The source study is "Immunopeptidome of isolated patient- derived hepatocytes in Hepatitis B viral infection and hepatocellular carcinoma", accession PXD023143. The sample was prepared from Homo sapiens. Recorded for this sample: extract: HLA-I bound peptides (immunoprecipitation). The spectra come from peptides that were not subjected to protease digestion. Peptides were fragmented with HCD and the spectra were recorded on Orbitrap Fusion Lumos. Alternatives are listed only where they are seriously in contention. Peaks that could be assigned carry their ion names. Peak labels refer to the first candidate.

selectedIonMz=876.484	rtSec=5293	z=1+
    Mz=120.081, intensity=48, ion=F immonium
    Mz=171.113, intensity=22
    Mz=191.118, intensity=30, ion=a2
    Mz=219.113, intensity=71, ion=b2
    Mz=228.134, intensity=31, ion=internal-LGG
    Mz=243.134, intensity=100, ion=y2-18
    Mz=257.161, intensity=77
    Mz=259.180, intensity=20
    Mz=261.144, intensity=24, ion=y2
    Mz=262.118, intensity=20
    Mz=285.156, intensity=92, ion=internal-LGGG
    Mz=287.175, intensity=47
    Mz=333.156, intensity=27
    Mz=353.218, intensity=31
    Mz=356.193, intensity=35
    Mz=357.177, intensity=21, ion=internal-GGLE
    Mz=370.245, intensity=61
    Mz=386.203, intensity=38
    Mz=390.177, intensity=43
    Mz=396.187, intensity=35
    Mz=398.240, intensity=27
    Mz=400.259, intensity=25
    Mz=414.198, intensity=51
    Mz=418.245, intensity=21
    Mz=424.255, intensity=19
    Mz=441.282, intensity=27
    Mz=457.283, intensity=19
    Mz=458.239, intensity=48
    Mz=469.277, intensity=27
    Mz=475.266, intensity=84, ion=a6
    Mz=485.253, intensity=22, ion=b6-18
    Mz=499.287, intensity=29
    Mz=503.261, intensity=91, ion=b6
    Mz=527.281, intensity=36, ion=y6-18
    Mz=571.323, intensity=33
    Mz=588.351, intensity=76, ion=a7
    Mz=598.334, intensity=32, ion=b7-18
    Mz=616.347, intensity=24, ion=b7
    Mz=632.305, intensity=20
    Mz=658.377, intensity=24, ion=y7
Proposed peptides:
1. FALGGGLEL, probability 0.90
Elemental formula: C41H65N9O12 | Intensity explained: 50% | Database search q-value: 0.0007 | Protein's organism: Homo sapiens